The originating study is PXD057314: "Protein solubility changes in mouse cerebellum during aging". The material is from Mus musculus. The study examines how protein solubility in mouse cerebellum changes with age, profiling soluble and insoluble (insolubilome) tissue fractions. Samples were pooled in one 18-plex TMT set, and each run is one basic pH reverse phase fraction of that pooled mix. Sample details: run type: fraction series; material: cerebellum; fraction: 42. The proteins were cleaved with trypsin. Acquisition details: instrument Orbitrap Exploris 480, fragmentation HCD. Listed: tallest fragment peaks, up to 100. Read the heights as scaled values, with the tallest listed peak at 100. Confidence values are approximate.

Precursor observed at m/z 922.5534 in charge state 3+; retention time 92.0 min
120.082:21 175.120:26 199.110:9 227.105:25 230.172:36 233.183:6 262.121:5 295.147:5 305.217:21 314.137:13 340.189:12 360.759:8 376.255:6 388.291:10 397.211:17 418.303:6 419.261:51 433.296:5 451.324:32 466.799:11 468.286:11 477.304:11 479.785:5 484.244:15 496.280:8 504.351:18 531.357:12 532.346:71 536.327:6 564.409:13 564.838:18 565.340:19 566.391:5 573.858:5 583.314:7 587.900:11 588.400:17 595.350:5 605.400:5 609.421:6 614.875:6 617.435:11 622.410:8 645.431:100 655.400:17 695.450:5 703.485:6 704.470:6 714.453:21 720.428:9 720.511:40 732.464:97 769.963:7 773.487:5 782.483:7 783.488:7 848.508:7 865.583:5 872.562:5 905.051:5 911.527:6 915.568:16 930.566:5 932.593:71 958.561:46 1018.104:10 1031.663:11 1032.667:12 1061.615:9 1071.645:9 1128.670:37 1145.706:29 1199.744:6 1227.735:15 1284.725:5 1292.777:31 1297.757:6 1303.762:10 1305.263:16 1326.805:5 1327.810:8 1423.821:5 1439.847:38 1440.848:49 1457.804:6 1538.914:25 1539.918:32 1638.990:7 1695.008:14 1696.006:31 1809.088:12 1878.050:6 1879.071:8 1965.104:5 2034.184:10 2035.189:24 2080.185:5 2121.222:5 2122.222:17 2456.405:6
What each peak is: 175.120 -> y1, 720.511 -> y3, 360.759 -> y3²⁺, 932.593 -> y5, 466.799 -> y5²⁺, 1031.663 -> y6, 1145.706 -> y7, 1292.777 -> y8, 1439.847 -> y9, 720.428 -> y9²⁺, 1538.914 -> y10, 769.963 -> y10²⁺, 1695.008 -> y12, 2034.184 -> y15, 2121.222 -> y16, 419.261 -> b1, 532.346 -> b2, 645.431 -> b3, 732.464 -> b4, 958.561 -> b6, 1071.645 -> b7, 1128.670 -> b8, 1227.735 -> b9, 1326.805 -> b10, 703.485 -> y3-NH3, 915.568 -> y5-NH3, 564.838 -> y7-NH3²⁺, 714.453 -> b4-H2O, 504.351 -> a2, 617.435 -> a3, 704.470 -> a4, 930.566 -> a6, 1199.744 -> a9, 199.110 -> int. PE-CO, 227.105 -> int. PE, 262.121 -> int. FN, 295.147 -> int. FF, 314.137 -> int. SPE, 340.189 -> int. PEL, 397.211 -> int. PELG, 496.280 -> int. PELGV, 595.350 -> int. PELGVV, 120.082 -> imm F, 305.217 -> cleaved tag, 565.340 -> y7-NH3²⁺ isotope, 1032.667 -> y6 isotope, 1327.810 -> b10 isotope, 1440.848 -> y9 isotope, 1539.918 -> y10 isotope, 2035.189 -> y15 isotope
Best match: [TMTpro]-NLISPELGVVFFNVPDK[TMTpro]LR 0.99
Chemical formula: C117[13C]14H211N27[15N]4O33 | Calculated mass: 2764.6137 Da | Backbone bonds with an ion: 15 of 18 | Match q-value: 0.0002 | From protein: Microtubule-associated protein 1A (Map1a, Q9QYR6) | Organism: Mus musculus | Measured neutral mass: 2764.638 Da